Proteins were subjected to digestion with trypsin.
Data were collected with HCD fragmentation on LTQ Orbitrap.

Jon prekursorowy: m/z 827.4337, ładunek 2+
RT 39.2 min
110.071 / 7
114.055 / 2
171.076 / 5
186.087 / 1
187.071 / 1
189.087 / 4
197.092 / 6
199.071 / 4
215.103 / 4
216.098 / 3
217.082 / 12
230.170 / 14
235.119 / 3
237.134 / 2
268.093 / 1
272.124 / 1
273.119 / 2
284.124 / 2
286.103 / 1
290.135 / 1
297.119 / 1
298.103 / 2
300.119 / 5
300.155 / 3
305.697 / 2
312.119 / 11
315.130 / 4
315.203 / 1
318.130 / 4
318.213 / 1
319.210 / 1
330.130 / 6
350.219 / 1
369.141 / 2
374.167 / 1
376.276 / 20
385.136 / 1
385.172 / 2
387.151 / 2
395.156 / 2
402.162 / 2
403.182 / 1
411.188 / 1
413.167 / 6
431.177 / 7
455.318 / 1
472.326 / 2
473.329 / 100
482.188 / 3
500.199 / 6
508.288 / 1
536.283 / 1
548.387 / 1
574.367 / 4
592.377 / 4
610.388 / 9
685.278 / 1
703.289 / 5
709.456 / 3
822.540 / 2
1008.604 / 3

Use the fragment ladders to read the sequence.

The precursor, m/z 827.4337 with charge state 2+, has neutral mass 1652.853 Da.

Stepping through the y ions from the C-terminus, beginning from water plus a proton (19.018):
y1 376.276: +357.258 = K(+229.16)
y2 473.329: +97.053 = P
y3 610.388: +137.059 = H
y4 709.456: +99.068 = V
y5 822.540: +113.084 = L/I
y(n) 1008.604: +186.064 = a gap consistent with W, or A + D, or E + G
Last y ion to MH+: 645.26 = a stretch that the mass alone does not identify

b ladder as read from the N-terminus, with a proton (1.007) as the base:
b1 114.055: +113.048 = A with the terminal +42.01
b2 215.103: +101.048 = T
b3 330.130: +115.027 = D
b4 431.177: +101.047 = T
b(n) 703.289: +272.112 = a stretch that the mass alone does not identify

From b 431.177, y 1008.604 and the neutral mass: 215.09 = a gap consistent with N + T, or Q + S
From b 703.289, y 1008.604 and the neutral mass: 57.03 = G
From b 703.289, y 822.540 and the neutral mass: 129.04 = E

Result: [Acetyl]-ATDT[215.09]GELVHPK[TMT6plex], incomplete where a mass is shown. Each L may be isoleucine.

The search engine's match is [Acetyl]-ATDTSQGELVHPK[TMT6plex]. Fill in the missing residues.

- SQ: calculated 215.091, observed 215.09
Total: 1652.857 Da calculated, 1652.853 Da from the precursor.

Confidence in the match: high
Assigned peaks: 110.07 is immonium H | 114.06 is b1 | 171.08 is int. TS-H2O | 186.09 is int. QG | 187.07 is int. GE | 189.09 is int. TS | 197.09 is b2-H2O | 199.07 is int. TD-H2O | 215.10 is b2 | 216.10 is int. SQ | 217.08 is int. TD | 230.17 is tag ion | 235.12 is int. HP | 237.13 is int. VH | 273.12 is int. SQG | 297.12 is int. QGE-H2O | 300.12 is int. TDT-H2O | 300.16 is int. GEL | 312.12 is b3-H2O | 315.13 is int. QGE | 318.13 is int. TDT | 330.13 is b3 | 350.22 is int. LVH | 374.17 is int. TSQG | 376.28 is y1 | 402.16 is int. SQGE | 403.18 is a4 | 413.17 is b4-H2O | 431.18 is b4 | 455.32 is y2-H2O | 473.33 is y2 | 500.20 is b5-H2O | 592.38 is y3-H2O | 610.39 is y3 | 685.28 is b7-H2O | 703.29 is b7 | 709.46 is y4 | 822.54 is y5 | 1008.60 is y7